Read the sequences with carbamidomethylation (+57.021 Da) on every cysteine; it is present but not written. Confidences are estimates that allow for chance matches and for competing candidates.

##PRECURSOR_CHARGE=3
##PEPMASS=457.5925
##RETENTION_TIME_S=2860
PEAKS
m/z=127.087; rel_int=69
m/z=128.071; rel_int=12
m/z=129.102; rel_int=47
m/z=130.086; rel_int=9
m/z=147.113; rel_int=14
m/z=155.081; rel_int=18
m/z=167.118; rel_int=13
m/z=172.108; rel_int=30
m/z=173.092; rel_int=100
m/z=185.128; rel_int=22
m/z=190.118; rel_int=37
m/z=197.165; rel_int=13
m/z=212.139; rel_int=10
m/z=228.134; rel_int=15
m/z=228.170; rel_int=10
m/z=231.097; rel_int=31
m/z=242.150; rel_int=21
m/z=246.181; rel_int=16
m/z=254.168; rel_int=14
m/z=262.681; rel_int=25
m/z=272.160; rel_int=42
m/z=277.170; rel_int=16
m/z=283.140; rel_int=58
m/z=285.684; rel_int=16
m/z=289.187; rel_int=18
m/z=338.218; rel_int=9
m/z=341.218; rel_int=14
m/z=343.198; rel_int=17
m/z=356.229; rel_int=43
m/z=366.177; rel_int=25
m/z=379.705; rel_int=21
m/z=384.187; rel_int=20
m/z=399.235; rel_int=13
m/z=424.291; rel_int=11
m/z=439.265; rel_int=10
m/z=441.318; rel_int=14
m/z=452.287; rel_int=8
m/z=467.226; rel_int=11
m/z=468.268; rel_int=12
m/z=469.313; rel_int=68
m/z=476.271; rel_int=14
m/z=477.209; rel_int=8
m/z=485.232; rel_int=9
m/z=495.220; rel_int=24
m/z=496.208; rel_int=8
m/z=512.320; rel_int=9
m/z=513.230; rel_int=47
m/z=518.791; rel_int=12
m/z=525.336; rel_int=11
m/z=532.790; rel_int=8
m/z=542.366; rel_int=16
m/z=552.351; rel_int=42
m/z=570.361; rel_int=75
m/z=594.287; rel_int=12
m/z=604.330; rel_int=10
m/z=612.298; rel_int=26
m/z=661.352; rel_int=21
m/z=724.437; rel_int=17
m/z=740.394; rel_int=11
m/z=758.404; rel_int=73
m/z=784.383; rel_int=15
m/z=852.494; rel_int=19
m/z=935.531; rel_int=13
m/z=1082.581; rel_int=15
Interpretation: KVQLTPGQTEVK[Carbamyl] 0.30; alternatively [Carbamyl]-KVQLTPGQTEVK 0.20
Measured neutral mass: 1369.756 Da
Fragment ions (best match): 172.108: y1-H2O, 173.092: y1-NH3, 190.118: y1, 228.170: b2, 272.160: y2-NH3, 277.170: b5-NH3²⁺, 283.140: int. PGQ, 285.684: b5²⁺, 289.187: y2, 338.218: b3-H2O, 341.218: int. VQL, 343.198: int. QLT, 356.229: b3, 384.187: int. TPGQ, 441.318: a4, 452.287: b4-NH3, 468.268: b9-H2O²⁺, 469.313: b4, 513.230: int. PGQTE, 532.790: b10-H2O²⁺, 542.366: a5, 552.351: b5-H2O, 570.361: b5, 612.298: int. PGQTEV, 724.437: b7, 784.383: y7-NH3, 852.494: b8, 935.531: b9-H2O, 1082.581: b10

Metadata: Protease used: trypsin. Instrument used: Orbitrap Exploris 480. Fragmentation used: HCD.